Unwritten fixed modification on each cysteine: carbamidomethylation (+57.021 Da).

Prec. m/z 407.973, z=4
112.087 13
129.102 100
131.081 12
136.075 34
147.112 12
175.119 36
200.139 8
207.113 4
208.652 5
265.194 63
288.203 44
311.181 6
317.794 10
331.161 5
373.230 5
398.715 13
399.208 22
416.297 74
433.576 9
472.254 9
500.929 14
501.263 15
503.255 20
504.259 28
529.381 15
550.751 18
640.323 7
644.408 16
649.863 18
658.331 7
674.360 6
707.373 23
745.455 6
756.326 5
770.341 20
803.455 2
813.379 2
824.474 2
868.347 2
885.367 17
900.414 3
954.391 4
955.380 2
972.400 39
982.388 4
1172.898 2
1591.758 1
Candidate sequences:
1. KSN[Deamidated]GRPNETDIKIR: 98%
Modifications: deamidation on N3
Molecular formula: C67H117N23O24
Protein's organism: Homo sapiens
Measured neutral mass: 1627.863 Da
Stretches of unproven order: G4-E8
Fragment matches: 112.087 R-NH3 immonium, 175.119 y1+, 200.139 y3-NH3++, 208.652 y3++, 265.194 y4++, 288.203 y2+, 311.181 internal-GRP, 331.161 b3+, 373.230 y6++, 416.297 y3+, 433.576 y11+++, 500.929 y13+++, 501.263 y13+++ isotope, 529.381 y4+, 550.751 b10++, 644.408 y5+, 649.863 y11++, 707.373 y12++, 745.455 y6+

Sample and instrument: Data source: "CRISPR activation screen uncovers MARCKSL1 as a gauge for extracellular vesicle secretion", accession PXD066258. Sample species: Homo sapiens. Enzyme: trypsin. For these spectra the fragmentation method was HCD.